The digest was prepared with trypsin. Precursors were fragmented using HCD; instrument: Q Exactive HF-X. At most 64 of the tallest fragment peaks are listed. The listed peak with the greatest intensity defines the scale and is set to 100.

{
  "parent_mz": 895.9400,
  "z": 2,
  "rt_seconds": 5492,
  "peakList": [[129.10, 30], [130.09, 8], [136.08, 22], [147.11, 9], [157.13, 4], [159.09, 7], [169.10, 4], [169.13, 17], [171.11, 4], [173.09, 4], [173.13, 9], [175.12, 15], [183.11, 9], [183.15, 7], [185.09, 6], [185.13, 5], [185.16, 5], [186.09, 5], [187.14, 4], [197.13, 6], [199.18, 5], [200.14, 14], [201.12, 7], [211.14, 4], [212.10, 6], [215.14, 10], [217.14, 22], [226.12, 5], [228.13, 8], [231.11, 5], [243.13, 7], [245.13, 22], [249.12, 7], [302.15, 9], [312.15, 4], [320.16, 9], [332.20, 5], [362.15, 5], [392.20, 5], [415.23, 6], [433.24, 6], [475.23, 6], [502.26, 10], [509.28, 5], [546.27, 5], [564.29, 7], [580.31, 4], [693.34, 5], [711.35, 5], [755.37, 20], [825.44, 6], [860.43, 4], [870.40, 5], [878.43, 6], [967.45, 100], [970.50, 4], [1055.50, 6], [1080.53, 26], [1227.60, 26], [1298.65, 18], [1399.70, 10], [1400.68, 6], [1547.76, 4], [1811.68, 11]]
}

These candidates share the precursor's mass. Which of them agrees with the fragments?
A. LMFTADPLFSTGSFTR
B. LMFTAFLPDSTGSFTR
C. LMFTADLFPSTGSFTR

Best fit: B

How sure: almost certain
Matched peaks: internal TA 173.09, y1 175.12, internal LP-CO 183.15, internal LP 211.14, a2 217.14, internal FT-H2O 231.11, b2 245.13, internal FT 249.12, internal FTA-H2O 302.15, internal FTA 320.16, internal AFL 332.20, b3 392.20, internal TAFL 433.24, b4-H2O 475.23, b5-H2O 546.27, b5 564.29, b6-H2O 693.34, b6 711.35, y7 755.37, y8 870.40, y9 967.45, y10 1080.53, y11 1227.60, y12 1298.65, y13 1399.70